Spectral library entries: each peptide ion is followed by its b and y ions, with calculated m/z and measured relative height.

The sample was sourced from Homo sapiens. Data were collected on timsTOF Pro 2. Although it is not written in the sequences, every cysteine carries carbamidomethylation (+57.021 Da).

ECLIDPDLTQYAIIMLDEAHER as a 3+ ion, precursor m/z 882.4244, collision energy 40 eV
403.165 100 b3
512.258 52 y4
516.249 46 b4
794.893 82 y13^2
869.411 25 y7
901.959 49 y15^2
1000.452 11 y8
1007.999 74 y17^2
1057.487 84 b9
1065.512 32 y18^2
1113.536 20 y9
1122.054 33 y19^2
1297.657 21 y11
1460.720 22 y12
1532.730 20 b13

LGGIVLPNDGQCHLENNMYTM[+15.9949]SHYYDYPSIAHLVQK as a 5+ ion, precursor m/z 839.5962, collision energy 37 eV
228.134 77 b3
341.218 94 b4
404.756 42 y7^2
440.287 50 b5
487.324 10 y4
496.798 56 y9^2
553.371 100 b6
578.330 76 y10^2
624.383 23 y5
635.843 52 y11^2
695.420 60 y6
798.906 27 y13^2
808.504 43 y7
895.536 76 y8
910.952 28 y15^2
984.470 28 y16^2
992.589 44 y9
1034.994 46 y17^2
1116.525 54 y18^2
1155.652 53 y10
1182.045 10 y19^2
1231.051 65 b22^2
1239.067 12 y20^2
1270.679 10 y11
1296.088 11 y21^2
1433.742 12 y12

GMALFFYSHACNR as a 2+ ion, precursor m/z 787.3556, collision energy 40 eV
260.106 92 b3
289.162 100 y2
373.190 36 b4
449.193 41 y3
520.230 18 y4
520.259 37 b5
744.321 18 y6
830.391 38 b7
1054.452 97 y8
1054.481 63 b9
1201.521 30 y9
1314.605 58 y10

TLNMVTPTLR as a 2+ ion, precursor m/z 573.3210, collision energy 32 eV
329.182 98 b3
460.222 40 b4
486.303 100 y4
587.351 68 y5
686.420 71 y6
817.460 15 y7
931.503 100 y8
1044.587 17 y9

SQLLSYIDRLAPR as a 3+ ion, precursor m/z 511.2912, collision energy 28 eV
306.701 14 y5^2
343.209 30 y3
420.756 51 y7^2
456.293 29 y4
502.288 80 y8^2
529.298 13 b5
545.804 100 y9^2
602.346 60 y10^2
612.394 53 y5
658.888 55 y11^2
722.917 66 y12^2
840.505 30 y7

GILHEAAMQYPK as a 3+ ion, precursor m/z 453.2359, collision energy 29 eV
244.166 18 y2
407.229 100 y3
421.256 9 b4
535.287 32 y4
537.755 37 y9^2
550.298 50 b5
621.336 24 b6
666.328 84 y5
692.373 16 b7
737.365 21 y6
808.402 28 y7
937.445 16 y8
951.472 9 b9

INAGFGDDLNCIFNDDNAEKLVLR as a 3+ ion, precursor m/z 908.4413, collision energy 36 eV
228.134 60 b2
299.171 54 b3
356.193 37 b4
503.261 15 b5
560.283 100 b6
628.450 34 y5
717.373 18 y12^2
853.930 18 y14^2
903.421 51 b9
910.952 37 y15^2
1025.007 16 y17^2
1111.031 75 y19^2
1184.566 46 y20^2
1213.076 35 y21^2
1248.595 75 y22^2
1286.670 69 y11

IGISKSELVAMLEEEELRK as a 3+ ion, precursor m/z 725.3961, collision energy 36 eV
466.738 51 y7^2
523.280 58 y8^2
545.341 54 y4
565.318 69 b11^2
621.860 83 b12^2
674.383 16 y5
686.381 100 b13^2
715.398 12 b7
932.468 57 y7
945.996 43 y16^2
998.588 26 b10
1045.552 37 y8
1176.593 30 y9
1247.630 30 y10

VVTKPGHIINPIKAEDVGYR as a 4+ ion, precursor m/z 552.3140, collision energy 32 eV
360.214 26 b7^2
395.204 34 y3
428.287 10 b4
469.241 37 y8^2
494.272 42 y4
525.340 37 b5
525.783 47 y9^2
530.319 35 b10^2
574.309 33 y10^2
582.361 18 b6
609.299 100 y5
631.330 26 y11^2
635.388 23 b12^2
719.420 28 b7
738.342 20 y6
809.379 44 y7
812.944 26 y14^2
889.981 62 y16^2
937.474 54 y8
1050.558 37 y9
1147.611 29 y10
1261.654 28 y11
1374.738 10 y12

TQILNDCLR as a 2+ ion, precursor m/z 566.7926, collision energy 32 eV
230.114 52 b2
343.198 51 b3
448.234 56 y3
563.261 12 y4
570.325 15 b5
677.304 95 y5
790.388 100 y6
903.472 62 y7

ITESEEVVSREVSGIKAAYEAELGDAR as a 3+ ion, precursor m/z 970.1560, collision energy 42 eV
246.156 39 y2
418.204 13 y4
531.289 11 y5
560.256 13 b5
630.309 45 b11^2
647.325 100 y12^2
660.331 84 y6
679.844 61 b12^2
731.368 29 y7
732.378 14 y14^2
775.894 44 y15^2
808.412 47 b15^2
907.978 59 b17^2
943.497 32 b18^2
1023.474 62 y9
1061.050 15 y20^2
1094.511 41 y10
1130.569 39 b10
1165.548 30 y11
1189.590 54 b22^2
1239.627 11 y23^2
1246.132 46 b23^2
1259.611 13 b11
1283.143 38 y24^2
1332.156 11 b25^2
1347.664 28 y25^2
1615.817 52 b15

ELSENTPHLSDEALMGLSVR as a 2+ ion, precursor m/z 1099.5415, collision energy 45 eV
531.325 100 y5
662.365 78 y6
975.529 22 y9
1021.495 24 b9
1090.556 47 y10
1177.588 22 y11
1223.554 22 b11
1524.784 51 y14

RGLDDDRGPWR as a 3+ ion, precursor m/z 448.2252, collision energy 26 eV
336.190 100 y5^2
361.198 12 y2
393.704 27 y6^2
442.241 45 b4
443.212 45 b8^2
451.217 24 y7^2
458.251 25 y3
515.273 55 y4
557.268 59 b5
584.778 75 b10^2
593.784 52 y10^2
672.295 35 b6